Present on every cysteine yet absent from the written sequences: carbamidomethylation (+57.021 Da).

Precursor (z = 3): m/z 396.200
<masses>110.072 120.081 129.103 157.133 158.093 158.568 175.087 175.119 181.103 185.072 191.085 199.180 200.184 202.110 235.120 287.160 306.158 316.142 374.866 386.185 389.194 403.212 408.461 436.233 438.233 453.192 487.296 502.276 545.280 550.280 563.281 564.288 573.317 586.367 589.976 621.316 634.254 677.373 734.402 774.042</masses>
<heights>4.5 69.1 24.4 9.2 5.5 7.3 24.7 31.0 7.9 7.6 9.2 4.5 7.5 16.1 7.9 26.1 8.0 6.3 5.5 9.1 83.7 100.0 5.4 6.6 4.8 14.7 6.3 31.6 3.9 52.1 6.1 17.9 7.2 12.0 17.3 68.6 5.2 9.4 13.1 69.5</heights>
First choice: M[+15.9949]APHIAFPMR (0.99)
Share of listed intensity explained: 66%
Bonds covered: 7 of 9
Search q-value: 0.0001
Measured neutral mass: 1185.578 Da
Residues the ladder does not order: M1-P3
Ions assigned:
403.212,y3+
389.194,b4-CH4SO+
120.081,immonium F
621.316,y5+
550.280,y4+
502.276,b5-CH4SO+
175.119,y1+
202.110,y3++
453.192,b4+
734.402,y6+
191.085,a2+
386.185,y3-NH3+
306.158,y2+
235.120,int PH
573.317,b6-CH4SO+
436.233,y7++
374.866,precursor-CH4SO+++
158.093,y1-NH3+
110.072,immonium H

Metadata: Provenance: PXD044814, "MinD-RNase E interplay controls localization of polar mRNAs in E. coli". Origin (species): Escherichia coli. The study asks which proteins localize E. coli mRNAs to the cell poles. Polar transcripts tagged with MS2 binding sites, or an untagged binding-site control, were expressed in a minicell-producing strain. Proteins bound to MS2-GFP were pulled down from purified minicells with anti-GFP and identified by LC-MS/MS. Recorded for this sample: strain: chi1488 (minicell-producing); material: minicells (cell poles); extract: anti-GFP pull-down of MS2-GFP-bound RNA, on-bead tryptic digest. Proteins were digested with trypsin. Measured on Q Exactive Plus. Fragment m/z values are singly charged equivalents where a charge could be assigned, and as recorded otherwise.